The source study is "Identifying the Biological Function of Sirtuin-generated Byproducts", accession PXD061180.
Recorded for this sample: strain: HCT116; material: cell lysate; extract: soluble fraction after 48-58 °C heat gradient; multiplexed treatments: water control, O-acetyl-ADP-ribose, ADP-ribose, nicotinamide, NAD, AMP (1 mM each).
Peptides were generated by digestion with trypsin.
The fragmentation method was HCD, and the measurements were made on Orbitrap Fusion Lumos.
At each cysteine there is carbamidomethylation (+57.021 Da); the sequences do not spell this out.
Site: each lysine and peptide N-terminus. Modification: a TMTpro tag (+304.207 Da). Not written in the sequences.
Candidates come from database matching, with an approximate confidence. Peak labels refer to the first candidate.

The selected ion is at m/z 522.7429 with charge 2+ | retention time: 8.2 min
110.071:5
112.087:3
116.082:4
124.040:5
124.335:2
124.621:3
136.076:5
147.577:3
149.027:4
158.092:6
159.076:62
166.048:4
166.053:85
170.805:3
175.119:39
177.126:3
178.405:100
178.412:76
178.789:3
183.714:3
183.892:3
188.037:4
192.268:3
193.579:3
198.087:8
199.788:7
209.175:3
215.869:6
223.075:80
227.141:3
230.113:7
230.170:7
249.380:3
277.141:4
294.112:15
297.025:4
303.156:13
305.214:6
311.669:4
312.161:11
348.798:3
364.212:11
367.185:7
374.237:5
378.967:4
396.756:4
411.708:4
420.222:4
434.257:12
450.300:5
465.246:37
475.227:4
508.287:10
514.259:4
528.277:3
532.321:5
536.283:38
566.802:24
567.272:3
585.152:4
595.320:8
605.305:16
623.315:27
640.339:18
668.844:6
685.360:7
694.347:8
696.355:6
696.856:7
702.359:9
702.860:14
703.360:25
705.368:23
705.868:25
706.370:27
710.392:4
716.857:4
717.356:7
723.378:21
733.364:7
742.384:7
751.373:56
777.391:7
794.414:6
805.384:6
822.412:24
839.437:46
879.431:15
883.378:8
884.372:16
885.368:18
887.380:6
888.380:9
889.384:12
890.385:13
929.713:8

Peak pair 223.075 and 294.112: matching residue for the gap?
Gap 71.037: alanine (A), residue mass 71.037.

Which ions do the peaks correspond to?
{"166.053": "y_1+", "223.075": "y_2+", "294.112": "y_3+", "465.246": "b_1+", "536.283": "b_2+", "623.315": "b_3+", "751.373": "b_4+", "822.412": "b_5+", "879.431": "b_6+", "159.076": "y_2-CH4SO+", "230.113": "y_3-CH4SO+", "605.305": "b_3-H2O+", "733.364": "b_4-H2O+", "805.384": "b_5-NH3+", "508.287": "a_2+", "595.320": "a_3+", "723.378": "a_4+", "794.414": "a_5+", "305.214": "intact tag"}

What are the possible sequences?
CASQAGM(+15.99) (prob. 99%)

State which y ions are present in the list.
y1, y2 and y3.

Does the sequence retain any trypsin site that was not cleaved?
Zero.

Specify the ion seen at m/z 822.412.
Peak m/z 822.412 -> b_5+: the first 5 residues (CASQA), charge 1+.

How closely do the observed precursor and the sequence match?
The calculated m/z is 522.7423, so the error is +1.1 ppm.